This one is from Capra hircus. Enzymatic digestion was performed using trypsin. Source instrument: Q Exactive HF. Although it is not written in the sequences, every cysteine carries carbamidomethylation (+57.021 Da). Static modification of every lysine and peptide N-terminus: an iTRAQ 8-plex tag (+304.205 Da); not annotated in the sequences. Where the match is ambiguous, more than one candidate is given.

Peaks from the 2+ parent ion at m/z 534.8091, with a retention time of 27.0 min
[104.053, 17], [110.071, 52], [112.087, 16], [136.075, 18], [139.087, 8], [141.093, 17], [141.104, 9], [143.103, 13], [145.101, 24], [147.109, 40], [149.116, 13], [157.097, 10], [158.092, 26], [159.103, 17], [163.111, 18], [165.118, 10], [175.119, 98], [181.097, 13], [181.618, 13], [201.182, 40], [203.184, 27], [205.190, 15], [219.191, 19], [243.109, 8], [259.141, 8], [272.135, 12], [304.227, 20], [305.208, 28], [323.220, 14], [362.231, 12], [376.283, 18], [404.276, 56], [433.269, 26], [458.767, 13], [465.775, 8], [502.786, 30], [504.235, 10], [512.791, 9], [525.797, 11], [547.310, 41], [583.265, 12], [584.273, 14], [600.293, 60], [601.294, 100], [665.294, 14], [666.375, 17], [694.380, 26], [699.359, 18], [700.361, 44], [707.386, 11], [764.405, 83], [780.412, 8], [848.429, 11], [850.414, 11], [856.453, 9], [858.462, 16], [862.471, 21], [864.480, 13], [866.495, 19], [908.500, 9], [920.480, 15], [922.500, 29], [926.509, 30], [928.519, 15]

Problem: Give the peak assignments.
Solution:
175.119 → y_1
707.386 → y_6
362.231 → b_1
433.269 → b_2
547.310 → b_3
694.380 → b_4
158.092 → y_1-NH3
259.141 → y_2-NH3
525.797 → p-H2O++
112.087 → imm. R-NH3
305.208 → intact tag

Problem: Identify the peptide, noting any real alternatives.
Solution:
1. GANFVTR, very likely, 95%

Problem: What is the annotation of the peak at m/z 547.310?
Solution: The signal at m/z 547.310 is annotated b_3: the first 3 residues (GAN), charge 1+.

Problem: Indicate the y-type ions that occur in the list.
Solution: y1 and y6.